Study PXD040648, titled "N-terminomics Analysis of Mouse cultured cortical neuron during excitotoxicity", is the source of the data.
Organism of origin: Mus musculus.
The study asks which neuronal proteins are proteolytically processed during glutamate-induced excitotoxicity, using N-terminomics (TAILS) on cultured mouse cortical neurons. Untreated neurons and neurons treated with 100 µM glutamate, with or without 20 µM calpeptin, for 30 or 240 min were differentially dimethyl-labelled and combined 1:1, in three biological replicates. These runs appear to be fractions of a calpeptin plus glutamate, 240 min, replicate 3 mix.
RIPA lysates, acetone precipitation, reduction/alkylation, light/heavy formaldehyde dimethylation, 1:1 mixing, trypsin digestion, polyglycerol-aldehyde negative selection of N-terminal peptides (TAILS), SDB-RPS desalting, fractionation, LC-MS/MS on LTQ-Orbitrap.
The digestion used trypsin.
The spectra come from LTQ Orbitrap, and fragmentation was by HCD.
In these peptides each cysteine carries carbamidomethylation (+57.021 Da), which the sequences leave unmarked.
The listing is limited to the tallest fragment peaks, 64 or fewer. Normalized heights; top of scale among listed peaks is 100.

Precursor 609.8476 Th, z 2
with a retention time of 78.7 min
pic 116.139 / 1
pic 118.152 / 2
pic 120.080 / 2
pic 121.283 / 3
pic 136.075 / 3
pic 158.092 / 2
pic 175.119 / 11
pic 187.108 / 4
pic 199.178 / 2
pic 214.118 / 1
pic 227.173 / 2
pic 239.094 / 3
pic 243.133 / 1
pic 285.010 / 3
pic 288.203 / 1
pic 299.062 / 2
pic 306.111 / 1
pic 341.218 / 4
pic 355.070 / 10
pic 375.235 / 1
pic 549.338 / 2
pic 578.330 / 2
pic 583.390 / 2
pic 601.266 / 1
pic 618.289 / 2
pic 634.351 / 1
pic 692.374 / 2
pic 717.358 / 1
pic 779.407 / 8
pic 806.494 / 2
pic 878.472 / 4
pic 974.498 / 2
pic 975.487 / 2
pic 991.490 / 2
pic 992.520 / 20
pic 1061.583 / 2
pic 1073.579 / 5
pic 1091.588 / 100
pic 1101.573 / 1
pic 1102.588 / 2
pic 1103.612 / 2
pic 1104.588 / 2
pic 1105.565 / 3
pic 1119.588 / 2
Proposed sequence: (+28.03)-VVNVSSMVSLR, 90%
Precursor mass error: +0.4 ppm; Share of listed intensity explained: 74%; Cleavages seen: 8 of 10; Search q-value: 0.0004; Precursor neutral mass: 1217.681 Da; Residues the ladder does not order: S6-V8
Interpreted peaks: 175.12: y1; 288.20: y2; 375.24: y3; 692.37: y6; 779.41: y7; 878.47: y8; 992.52: y9; 1091.59: y10; 227.17: b2; 341.22: b3; 158.09: y1-17; 975.49: y9-17; 1073.58: y10-18; 199.18: a2; 187.11: int(VS); 214.12: int(VN); 306.11: int(SSM)